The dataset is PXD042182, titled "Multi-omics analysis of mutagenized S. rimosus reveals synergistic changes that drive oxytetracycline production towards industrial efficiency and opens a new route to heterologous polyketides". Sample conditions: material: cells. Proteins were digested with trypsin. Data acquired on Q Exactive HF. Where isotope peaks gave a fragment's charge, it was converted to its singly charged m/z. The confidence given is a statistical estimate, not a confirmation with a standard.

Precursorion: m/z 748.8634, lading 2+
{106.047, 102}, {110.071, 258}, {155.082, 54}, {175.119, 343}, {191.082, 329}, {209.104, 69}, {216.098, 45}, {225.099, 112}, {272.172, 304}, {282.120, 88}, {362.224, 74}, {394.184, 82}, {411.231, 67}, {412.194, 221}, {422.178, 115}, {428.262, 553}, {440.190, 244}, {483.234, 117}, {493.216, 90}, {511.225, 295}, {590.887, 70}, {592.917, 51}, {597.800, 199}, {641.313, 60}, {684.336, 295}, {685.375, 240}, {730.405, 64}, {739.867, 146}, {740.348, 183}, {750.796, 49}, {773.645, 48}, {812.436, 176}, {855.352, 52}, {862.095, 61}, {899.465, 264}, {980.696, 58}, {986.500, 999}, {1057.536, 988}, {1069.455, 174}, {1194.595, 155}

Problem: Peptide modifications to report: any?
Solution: No modification to report.

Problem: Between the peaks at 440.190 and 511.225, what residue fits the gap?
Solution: The spacing comes out at 71.035. That corresponds to alanine (A), residue mass 71.037.

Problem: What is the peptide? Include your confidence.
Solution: SGASHASSGNNVPGVR (99%)

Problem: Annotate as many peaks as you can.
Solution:
986.500  y10
1057.536  y11
428.262  y4
175.119  y1
511.225  b6
899.465  y9
110.071  imm(H)
440.190  b5
412.194  a5
597.800  y12 2+
740.348  p-NH3 2+
812.436  y8
1069.455  b12
1194.595  y12
422.178  b5-H2O
225.099  SH internal
493.216  b6-H2O
209.104  HA internal
411.231  y4-NH3
641.313  y13 2+
155.082  PG internal
216.098  b3

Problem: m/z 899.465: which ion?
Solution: m/z 899.465 is due to y9, that is, the last 9 residues (SGNNVPGVR), charge 1+.